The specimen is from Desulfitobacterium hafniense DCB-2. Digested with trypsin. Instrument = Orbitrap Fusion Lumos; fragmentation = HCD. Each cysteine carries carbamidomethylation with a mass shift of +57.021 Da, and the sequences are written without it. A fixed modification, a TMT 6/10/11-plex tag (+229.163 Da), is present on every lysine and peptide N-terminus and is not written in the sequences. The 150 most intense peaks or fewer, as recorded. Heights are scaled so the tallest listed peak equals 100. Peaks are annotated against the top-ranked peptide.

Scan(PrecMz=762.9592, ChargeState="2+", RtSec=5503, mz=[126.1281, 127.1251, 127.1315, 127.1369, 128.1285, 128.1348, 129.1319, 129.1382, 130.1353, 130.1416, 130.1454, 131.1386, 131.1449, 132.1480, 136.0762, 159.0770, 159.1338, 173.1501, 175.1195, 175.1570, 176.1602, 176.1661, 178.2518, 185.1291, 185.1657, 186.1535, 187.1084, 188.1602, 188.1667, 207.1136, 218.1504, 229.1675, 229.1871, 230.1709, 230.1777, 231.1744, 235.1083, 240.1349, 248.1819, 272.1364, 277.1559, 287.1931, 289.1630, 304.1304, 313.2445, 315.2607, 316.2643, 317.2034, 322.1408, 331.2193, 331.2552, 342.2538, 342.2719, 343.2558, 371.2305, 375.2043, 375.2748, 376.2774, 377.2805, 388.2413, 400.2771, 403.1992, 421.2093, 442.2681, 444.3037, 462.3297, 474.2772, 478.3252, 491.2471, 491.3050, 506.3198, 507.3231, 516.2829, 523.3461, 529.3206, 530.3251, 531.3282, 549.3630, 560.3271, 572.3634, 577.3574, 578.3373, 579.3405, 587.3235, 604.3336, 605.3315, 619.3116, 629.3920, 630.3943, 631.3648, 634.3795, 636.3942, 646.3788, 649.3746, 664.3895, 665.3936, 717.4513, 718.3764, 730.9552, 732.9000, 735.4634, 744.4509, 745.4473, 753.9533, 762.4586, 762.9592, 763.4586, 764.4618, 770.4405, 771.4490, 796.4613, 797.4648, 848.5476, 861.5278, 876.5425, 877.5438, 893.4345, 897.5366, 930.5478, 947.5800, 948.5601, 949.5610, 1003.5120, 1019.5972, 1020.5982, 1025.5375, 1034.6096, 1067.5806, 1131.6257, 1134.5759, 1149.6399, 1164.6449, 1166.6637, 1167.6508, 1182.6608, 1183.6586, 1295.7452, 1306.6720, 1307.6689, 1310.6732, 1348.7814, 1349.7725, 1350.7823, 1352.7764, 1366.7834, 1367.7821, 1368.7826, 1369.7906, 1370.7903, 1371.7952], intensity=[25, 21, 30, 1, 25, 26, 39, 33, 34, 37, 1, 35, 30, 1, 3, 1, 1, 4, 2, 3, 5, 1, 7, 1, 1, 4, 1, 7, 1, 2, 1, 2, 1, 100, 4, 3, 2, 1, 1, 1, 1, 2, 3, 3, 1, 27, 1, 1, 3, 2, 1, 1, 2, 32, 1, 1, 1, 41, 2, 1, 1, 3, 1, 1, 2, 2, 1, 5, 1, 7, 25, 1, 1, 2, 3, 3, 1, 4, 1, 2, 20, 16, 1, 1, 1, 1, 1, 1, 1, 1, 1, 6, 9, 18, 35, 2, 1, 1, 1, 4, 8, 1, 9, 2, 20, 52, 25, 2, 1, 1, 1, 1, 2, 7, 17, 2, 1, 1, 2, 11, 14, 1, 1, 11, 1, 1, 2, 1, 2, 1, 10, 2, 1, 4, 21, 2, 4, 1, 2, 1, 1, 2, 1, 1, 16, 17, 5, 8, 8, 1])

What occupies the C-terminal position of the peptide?
K, lysine.

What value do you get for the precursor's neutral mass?
Applying (m/z − 1.00728) × 2 yields 1523.904 Da.

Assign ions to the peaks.
376.2774 y1, 491.3050 y2, 578.3373 y3, 649.3746 y4, 861.5278 y6, 948.5601 y7, 1019.5972 y8, 1182.6608 y9, 343.2558 b1, 506.3198 b2, 577.3574 b3, 664.3895 b4, 876.5425 b6, 947.5800 b7, 1034.6096 b8, 1149.6399 b9, 474.2772 y2-17, 560.3271 y3-18, 631.3648 y4-18, 744.4509 y5-18, 930.5478 y7-18, 1164.6449 y9-18, 646.3788 b4-18, 745.4473 b5-18, 1131.6257 b9-18, 315.2607 a1, 478.3252 a2, 549.3630 a3, 636.3942 a4, 848.5476 a6, 753.9533 prec-18^2+, 762.9592 prec^2+, 159.0770 internal-AS, 185.1291 internal-LA, 187.1084 internal-SV, 207.1136 internal-YA-28, 235.1083 internal-YA, 304.1304 internal-YAS-18, 322.1408 internal-YAS, 371.2305 internal-ASVL, 421.2093 internal-YASV, 136.0762 Y immonium, 230.1709 cleaved tag, 126.1281 reporter, 127.1251 reporter, 127.1315 reporter, 127.1369 reporter, 128.1285 reporter, 128.1348 reporter, 129.1319 reporter, 129.1382 reporter, 130.1353 reporter, 130.1416 reporter, 130.1454 reporter, 131.1386 reporter, 131.1449 reporter, 132.1480 reporter isotope, 231.1744 cleaved tag isotope, 316.2643 a1 isotope, 377.2805 y1 isotope, 507.3231 b2 isotope, 579.3405 y3 isotope, 665.3936 b4 isotope, 763.4586 prec^2+ isotope, 877.5438 b6 isotope, 949.5610 y7 isotope, 1020.5982 y8 isotope, 1183.6586 y9 isotope

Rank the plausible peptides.
IYASVLASDK
Assignment confidence: firm, 99%

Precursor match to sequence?
Referenced to the computed m/z of 762.9555, the error is +4.8 ppm.

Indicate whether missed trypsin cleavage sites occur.
No.

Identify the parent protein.
Cysteine-rich domain-containing protein (Dhaf_2911, B8FYL1), residues 109 to 118.